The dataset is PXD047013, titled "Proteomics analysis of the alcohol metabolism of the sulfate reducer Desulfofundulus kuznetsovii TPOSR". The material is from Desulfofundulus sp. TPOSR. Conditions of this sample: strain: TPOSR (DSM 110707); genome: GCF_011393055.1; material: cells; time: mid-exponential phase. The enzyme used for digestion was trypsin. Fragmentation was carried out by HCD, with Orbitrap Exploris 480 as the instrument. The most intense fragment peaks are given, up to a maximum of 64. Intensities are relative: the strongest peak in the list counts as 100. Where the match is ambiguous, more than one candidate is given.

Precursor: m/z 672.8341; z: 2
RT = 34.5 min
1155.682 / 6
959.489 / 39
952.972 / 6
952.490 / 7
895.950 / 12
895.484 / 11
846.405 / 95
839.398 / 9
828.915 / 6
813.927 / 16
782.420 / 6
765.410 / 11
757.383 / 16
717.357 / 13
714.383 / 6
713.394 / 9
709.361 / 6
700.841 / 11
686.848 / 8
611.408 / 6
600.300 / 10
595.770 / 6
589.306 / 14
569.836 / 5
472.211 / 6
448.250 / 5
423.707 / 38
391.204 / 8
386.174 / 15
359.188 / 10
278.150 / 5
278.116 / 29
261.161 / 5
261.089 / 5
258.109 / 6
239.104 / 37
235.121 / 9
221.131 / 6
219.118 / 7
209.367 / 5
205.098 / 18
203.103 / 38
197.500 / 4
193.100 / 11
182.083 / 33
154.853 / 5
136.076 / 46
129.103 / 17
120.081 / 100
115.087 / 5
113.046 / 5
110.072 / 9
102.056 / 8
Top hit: M(+15.99)VKDVQELFGY (high)
Elemental formula: C61H93N13O19S
Precursor mass error: +7.8 ppm
Matched intensity: 57%
Cleavages seen: 6 of 10
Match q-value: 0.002
Annotated peaks: Imm-E at 102.06, Imm-F at 120.08, Imm-Y at 136.08, y1+ at 182.08, int. FG at 205.10, a2+ at 219.12, y2+ at 239.10, int. QE at 258.11, int. LF at 261.16, b6++ at 359.19, y3+ at 386.17, b7++ at 423.71, b5+ at 589.31, b7+ at 846.41, b8+ at 959.49